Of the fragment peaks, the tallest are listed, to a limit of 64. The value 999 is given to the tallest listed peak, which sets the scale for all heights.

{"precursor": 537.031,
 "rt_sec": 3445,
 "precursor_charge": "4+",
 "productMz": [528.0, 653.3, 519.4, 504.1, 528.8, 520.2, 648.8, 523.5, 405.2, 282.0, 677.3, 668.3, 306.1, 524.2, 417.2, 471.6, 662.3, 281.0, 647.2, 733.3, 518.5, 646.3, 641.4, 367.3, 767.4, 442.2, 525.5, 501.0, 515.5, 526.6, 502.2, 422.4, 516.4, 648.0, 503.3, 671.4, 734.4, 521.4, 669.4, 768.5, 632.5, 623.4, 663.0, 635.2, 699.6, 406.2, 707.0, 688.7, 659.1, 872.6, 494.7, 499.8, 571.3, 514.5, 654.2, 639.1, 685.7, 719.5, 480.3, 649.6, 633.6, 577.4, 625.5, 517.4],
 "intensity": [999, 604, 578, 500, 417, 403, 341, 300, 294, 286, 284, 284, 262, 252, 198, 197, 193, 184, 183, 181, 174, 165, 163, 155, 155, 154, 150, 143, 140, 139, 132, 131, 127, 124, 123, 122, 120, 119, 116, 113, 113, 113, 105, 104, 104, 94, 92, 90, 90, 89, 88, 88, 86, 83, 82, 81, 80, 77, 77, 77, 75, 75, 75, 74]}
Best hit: VAEELVLKDVSTGASNDLER, fairly high, 90%
Molecular formula: C90H153N25O35
Calculated monoisotopic mass: 2144.0961 Da
Explained intensity: 10%
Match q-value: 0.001
Measured neutral mass: 2144.095 Da
Explained peaks: 417.2 is y3 | 525.5 is y10(2+) | 632.5 is y12(2+) | 641.4 is b6 | 646.3 is y5 | 671.4 is b13(2+) | 707.0 is b14(2+) | 733.3 is y6

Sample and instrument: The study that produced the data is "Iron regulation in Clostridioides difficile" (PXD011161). Species: Clostridioides difficile 050-P50-2011. The sample: material: cells (cytoplasmic proteome); genotype: wild type; treatment: low iron; dose: 0.2 µM iron; time: exponential growth phase; medium: Clostridium difficile minimal medium (CDMM). Digest: trypsin. Acquisition details: instrument LTQ Orbitrap Elite, fragmentation CID. Fragment masses are of low resolution, good to about 0.5 m/z.